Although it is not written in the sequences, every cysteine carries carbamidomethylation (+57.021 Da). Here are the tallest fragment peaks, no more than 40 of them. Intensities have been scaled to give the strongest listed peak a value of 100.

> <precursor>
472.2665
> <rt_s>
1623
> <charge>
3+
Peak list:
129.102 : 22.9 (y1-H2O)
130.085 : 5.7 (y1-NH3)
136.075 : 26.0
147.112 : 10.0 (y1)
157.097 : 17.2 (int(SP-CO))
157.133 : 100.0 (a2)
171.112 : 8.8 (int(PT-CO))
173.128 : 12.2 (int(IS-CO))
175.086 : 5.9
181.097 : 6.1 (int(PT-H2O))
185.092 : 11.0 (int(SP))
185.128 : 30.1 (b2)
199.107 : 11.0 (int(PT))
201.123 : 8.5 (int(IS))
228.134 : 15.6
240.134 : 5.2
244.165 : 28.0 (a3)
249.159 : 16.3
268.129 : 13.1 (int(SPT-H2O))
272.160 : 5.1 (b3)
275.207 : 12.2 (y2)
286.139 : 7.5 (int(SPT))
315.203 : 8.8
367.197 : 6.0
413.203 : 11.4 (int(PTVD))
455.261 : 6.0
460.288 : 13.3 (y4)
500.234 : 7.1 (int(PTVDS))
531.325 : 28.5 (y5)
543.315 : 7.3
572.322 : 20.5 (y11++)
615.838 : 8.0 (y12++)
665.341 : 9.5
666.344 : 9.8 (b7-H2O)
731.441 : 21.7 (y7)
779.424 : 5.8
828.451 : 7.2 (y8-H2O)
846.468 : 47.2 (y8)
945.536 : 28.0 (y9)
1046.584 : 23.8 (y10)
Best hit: AISPTVDSIAGQKK (high, 99%)
Modified residues: none
Theoretical neutral mass: 1413.7827 Da
Precursor error: -3.6 ppm
Share of listed intensity explained: 83%
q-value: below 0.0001
Organism: Flavobacterium johnsoniae
Measured neutral mass: 1413.778 Da

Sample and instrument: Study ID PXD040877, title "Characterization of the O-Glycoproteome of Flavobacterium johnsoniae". The sample under study is from Flavobacterium johnsoniae UW101. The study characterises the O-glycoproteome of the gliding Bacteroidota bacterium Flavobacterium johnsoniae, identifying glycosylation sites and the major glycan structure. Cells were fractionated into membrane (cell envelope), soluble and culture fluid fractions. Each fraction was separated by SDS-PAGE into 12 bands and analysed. Recorded for this sample: strain: UW101; extract: SDS-PAGE gel bands, trypsin digest. Digestion: trypsin. Run on Orbitrap Fusion Lumos.